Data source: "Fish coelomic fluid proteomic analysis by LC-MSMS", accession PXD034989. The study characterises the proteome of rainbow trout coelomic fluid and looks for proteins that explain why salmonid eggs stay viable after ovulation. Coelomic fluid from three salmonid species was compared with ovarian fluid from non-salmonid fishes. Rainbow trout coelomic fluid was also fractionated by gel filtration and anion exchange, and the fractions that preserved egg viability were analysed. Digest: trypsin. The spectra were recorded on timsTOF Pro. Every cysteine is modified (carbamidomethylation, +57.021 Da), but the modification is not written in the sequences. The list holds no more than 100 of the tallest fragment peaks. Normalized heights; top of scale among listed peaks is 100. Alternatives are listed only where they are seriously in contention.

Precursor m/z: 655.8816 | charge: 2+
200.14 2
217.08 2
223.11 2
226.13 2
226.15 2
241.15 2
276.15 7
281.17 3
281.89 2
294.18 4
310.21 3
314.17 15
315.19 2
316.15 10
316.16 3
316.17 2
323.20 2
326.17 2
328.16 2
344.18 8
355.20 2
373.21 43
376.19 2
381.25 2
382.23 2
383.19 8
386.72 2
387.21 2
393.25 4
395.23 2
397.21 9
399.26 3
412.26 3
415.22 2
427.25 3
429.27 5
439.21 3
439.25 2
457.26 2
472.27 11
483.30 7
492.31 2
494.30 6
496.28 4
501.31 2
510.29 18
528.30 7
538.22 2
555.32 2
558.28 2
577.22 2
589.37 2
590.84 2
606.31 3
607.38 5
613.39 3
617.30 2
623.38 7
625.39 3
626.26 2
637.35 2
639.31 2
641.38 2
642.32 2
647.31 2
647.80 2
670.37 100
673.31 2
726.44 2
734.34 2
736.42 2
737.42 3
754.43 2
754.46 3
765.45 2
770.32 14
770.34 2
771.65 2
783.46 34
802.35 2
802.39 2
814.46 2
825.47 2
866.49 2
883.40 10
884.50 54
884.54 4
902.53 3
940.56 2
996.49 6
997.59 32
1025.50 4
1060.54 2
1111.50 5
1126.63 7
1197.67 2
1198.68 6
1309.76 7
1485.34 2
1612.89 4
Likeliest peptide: LAELTLPTVPEK
Probability: 0.99
PTMs: none | Theoretical neutral mass: 1309.7493 Da | Bond coverage: 9 of 11 | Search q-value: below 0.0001 | Stretches of unproven order: P7-T8, E11-K12
Peak assignments:
- y2, 276.15
- b3, 314.17
- int ELT, 344.18
- y3-H2O, 355.20
- y3, 373.21
- int PTVP, 395.23
- a4, 399.26
- int AELT, 415.22
- b4, 427.25
- int ELTL, 457.26
- y4, 472.27
- b5-H2O, 510.29
- b5, 528.30
- y5-H2O, 555.32
- a6, 613.39
- b6-H2O, 623.38
- b6, 641.38
- y6, 670.37
- y7-H2O, 765.45
- y7, 783.46
- y8-H2O, 866.49
- y8, 884.50
- y9, 997.59
- y10, 1126.63
- y11, 1197.67